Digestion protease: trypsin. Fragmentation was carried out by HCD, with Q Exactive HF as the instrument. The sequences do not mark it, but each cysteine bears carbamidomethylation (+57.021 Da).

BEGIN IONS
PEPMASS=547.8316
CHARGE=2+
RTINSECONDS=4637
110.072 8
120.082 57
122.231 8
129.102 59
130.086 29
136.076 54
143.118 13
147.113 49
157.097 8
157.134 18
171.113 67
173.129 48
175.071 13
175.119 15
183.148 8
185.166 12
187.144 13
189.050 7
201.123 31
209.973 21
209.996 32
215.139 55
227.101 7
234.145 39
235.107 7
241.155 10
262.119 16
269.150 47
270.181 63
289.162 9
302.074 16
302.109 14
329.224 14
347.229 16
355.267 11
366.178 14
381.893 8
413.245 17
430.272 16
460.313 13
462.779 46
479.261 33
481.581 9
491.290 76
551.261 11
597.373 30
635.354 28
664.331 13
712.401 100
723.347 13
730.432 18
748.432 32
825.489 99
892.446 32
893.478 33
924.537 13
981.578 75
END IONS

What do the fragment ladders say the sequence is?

The precursor m/z of 547.8316 at charge 2+ translates to a neutral mass of 1093.649 Da.

The y-ion series, read from the C-terminus, with a start of 19.018 (water plus a proton):
y1 147.113: +128.095 = K
y2 234.145: +87.032 = S
y3 347.229: +113.084 = L/I
y4 460.313: +113.084 = L/I
y5 597.373: +137.060 = H
y6 712.401: +115.028 = D
y7 825.489: +113.088 = L/I
y? 981.578: +156.089 = a gap consistent with R, or G + V
Step from the final y ion to the whole peptide (MH+): 113.08 = L/I

Reading the b ions from the N-terminus, with a proton (1.007) as the start:
b2 171.113: +170.106 = a gap consistent with A + V, or G + L/I
b3 270.181: +99.068 = V
b? 635.354: +365.173 = an unread stretch
b? 748.432: +113.078 = L/I
Last b ion to MH+ minus water: 328.21 = an unread stretch

Across the two ladders, b 171.113 to the complement of y 981.578: 57.03 = G

IGVIDHLLSK matches; calculated mass 1093.650 Da. Note that the steps do not separate L from I.

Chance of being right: 99%
Annotation:
110.072: immonium H
129.102: y1-H2O
130.086: y1-NH3
143.118: a2
147.113: y1
157.097: int GV
171.113: b2
173.129: int LS-CO
201.123: int LS
234.145: y2
270.181: b3
347.229: y3
366.178: int IDH
413.245: y7^2
460.313: y4
462.779: y8^2
479.261: int IDHL
491.290: y9^2
597.373: y5
635.354: b6
712.401: y6
730.432: b7-H2O
748.432: b7
825.489: y7
981.578: y9